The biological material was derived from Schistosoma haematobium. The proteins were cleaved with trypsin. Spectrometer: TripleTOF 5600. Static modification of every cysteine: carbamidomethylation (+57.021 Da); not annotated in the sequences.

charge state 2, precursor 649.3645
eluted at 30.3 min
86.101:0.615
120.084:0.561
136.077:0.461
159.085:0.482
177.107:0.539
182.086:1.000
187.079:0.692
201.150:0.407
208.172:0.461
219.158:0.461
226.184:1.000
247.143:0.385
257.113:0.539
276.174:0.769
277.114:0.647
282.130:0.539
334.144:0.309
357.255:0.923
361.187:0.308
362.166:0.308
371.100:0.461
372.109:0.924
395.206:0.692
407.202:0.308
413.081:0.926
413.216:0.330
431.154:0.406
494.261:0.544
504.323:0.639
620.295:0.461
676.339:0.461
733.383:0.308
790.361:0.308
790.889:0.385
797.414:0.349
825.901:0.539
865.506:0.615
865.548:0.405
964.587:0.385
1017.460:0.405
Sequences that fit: {"GEFVTFLFPLK": "90%"}
Modified residues: none
Elemental formula: C66H96N12O15
Monoisotopic mass: 1296.7118 Da
Explained intensity: 16%
Measured neutral mass: 1296.714 Da
Stretches of unproven order: G1-F3, T5-L7, P9-K11
Annotated peaks: y3 357.255, y4 504.323, y7 865.506, imm(F) 120.084, y8 964.587, b3 334.144